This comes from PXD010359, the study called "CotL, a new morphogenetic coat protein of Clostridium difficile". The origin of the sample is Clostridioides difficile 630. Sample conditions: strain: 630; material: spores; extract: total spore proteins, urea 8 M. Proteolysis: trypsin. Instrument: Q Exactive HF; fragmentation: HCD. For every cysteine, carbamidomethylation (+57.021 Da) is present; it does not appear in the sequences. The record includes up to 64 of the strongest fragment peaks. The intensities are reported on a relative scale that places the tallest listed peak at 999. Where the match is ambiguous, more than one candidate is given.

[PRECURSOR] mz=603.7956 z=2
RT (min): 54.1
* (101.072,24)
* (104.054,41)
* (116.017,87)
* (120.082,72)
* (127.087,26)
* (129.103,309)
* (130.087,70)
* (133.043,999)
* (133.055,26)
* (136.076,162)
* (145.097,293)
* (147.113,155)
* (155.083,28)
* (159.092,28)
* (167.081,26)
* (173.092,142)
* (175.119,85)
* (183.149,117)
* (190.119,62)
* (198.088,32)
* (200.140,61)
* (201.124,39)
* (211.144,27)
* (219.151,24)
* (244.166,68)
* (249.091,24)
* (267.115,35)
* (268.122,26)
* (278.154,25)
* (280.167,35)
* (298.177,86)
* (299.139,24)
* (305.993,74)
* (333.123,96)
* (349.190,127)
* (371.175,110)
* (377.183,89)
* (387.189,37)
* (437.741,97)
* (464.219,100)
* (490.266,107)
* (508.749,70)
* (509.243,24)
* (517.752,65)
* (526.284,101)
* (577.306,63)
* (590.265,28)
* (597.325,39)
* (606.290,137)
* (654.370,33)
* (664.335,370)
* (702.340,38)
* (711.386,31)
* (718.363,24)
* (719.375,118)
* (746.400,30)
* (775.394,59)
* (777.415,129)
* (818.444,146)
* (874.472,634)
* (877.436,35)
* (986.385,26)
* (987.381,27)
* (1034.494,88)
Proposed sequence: TACPISIDAMK [99%]
PTMs: only the fixed ones; From protein: Transcriptional regulator, DeoR family (CD630_28500, Q183T9); Species: Clostridioides difficile
Identified fragments:
ion	m/z
immonium M	104.054
y1-H2O	129.103
y1-NH3	130.087
immonium C(cam)	133.043
a2	145.097
y1	147.113
b2-H2O	155.083
b2	173.092
int(PI-CO)	183.149
int(IS)	201.124
int(PI)	211.144
y2	278.154
int(PIS-H2O)	280.167
int(PIS)	298.177
b3	333.123
y3	349.190
int(CPI)	371.175
int(SIDA)	387.189
y8^2	437.741
y4	464.219
y9-H2O^2	508.749
y9-NH3^2	509.243
y9^2	517.752
y5	577.306
int(PISIDA)	597.325
y6	664.335
y7	777.415
y8	874.472
y9	1034.494